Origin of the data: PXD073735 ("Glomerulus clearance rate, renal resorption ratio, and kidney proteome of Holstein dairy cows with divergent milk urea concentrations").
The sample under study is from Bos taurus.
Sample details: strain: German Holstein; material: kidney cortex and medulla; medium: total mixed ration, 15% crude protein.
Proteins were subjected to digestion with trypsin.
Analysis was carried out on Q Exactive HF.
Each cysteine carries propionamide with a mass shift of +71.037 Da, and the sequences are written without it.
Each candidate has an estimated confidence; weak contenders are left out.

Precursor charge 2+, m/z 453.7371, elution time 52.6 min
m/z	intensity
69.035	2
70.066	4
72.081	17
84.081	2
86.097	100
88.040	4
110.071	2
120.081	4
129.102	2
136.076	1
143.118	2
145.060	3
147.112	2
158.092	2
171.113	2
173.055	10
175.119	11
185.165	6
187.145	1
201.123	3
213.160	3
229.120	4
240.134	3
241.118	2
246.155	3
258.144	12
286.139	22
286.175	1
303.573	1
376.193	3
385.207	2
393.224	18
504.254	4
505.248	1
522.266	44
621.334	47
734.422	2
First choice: N[+0.9840]GLVEFAR
ID confidence: firm
Modified residues: deamidation on N1
Chemical formula: C40H63N11O13
Theoretical neutral mass: 905.4607 Da
Precursor error: -1.1 ppm
Matched intensity: 92%
Backbone bonds with an ion: 6 of 7
Protein: Bifunctional purine biosynthesis protein ATIC (ATIC, Q0VCK0)
Position in protein: 15-22
Peak assignments:
69.035	2	?
70.066	4	?
72.081	17	V immonium
84.081	2	?
86.097	100	L/I immonium
88.040	4	a1
110.071	2	?
120.081	4	F immonium
129.102	2	?
136.076	1	?
143.118	2	internal-GL-CO
145.060	3	a2
147.112	2	?
158.092	2	y1-NH3
171.113	2	internal-GL
173.055	10	b2
175.119	11	y1
185.165	6	internal-LV-CO
187.145	1	?
201.123	3	internal-VE-CO
213.160	3	internal-LV
229.120	4	internal-VE
240.134	3	?
241.118	2	?
246.155	3	y2
258.144	12	a3
286.139	22	b3
286.175	1	?
303.573	1	?
376.193	3	?
385.207	2	b4
393.224	18	y3
504.254	4	y4-H2O
505.248	1	?
522.266	44	y4
621.334	47	y5
734.422	2	y6